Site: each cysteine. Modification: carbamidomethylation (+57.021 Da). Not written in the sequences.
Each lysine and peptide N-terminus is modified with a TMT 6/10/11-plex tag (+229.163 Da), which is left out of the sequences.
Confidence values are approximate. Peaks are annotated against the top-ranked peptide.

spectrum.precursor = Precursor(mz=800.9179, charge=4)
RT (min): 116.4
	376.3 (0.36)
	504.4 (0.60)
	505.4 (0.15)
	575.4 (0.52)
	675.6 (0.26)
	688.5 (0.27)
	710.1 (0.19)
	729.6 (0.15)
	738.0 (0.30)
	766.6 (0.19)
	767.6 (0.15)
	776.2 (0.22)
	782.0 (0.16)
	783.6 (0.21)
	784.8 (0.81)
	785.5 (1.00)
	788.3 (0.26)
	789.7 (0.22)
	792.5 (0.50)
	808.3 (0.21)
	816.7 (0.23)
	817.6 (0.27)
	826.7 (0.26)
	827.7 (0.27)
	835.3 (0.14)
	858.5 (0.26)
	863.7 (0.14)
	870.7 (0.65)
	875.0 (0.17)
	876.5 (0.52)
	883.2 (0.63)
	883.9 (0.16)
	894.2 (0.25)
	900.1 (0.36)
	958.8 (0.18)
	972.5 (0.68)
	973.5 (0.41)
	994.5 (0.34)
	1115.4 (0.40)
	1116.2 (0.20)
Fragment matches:
376.3: y1 +K
504.4: y2 +Q
575.4: y3 +A
688.5: y4 +L
710.1: y10(2+)
766.6: y11(2+) +I
1115.4: y18(2+)
858.5: b5
972.5: b6 +N
784.8: b12(2+)
883.2: b14-H2O(2+)
505.4: y2 isotope
973.5: b6 isotope
Ranked matches: {"LEQEENPGNDNVTIMELQTQLAQK": "90%"}
PTMs: only the fixed ones
Chemical formula: C130[13C]8H228N34[15N]2O48S
Precursor mass error: -0.4 ppm
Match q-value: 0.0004
Organism: Homo sapiens
Observed mass: 3199.642 Da

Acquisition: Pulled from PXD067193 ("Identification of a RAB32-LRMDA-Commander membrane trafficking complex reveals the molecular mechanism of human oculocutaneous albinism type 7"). The biological material was derived from Homo sapiens. The sample: material: GFP-trap pulldown from cultured cells; treatment: GFP-trap pull-down; method: TMT 10plex, high-pH fractionated, SPS-MS3, Proteome Discoverer result file. The proteins underwent trypsin digestion. Which fragmentation method? CID. Fragment tolerance: 0.5 m/z.